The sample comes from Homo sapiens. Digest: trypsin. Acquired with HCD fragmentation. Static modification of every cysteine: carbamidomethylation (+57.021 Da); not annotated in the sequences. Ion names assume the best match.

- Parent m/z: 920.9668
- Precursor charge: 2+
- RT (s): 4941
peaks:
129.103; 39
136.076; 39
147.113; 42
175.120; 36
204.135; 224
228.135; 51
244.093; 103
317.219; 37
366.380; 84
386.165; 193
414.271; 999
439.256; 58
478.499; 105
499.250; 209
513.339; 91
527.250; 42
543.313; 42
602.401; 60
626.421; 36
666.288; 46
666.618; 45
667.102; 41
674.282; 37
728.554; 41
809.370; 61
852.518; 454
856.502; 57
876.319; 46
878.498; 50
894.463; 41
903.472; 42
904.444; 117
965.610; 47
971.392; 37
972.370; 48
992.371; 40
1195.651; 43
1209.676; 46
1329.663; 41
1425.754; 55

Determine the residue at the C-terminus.
Lysine (K).

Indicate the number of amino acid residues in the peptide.
Peptide length = 17 residues.

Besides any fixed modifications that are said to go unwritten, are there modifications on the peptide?
Yes; deamidation on Q11.

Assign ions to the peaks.
y(1) 147.113 | y(2) 204.135 | y(3) 317.219 | y(4) 414.271 | y(5) 513.339 | y(6) 626.421 | y(8) 852.518 | y(9) 965.610 | y(11) 1209.676 | y(13) 1425.754 | b(8) 876.319 | y(1)-H2O 129.103 | b(9)-H2O 971.392 | b(9)-NH3 972.370 | internal NE 244.093 | internal PQ(+0.98)LV 439.256

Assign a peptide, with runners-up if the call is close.
ATNESEDEIPQ(+0.98)LVPIGK [very strong]

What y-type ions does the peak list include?
y1, y2, y3, y4, y5, y6, y8, y9, y11 and y13.

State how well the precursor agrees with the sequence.
The calculated m/z comes out at 920.9624, for an error of +4.8 ppm.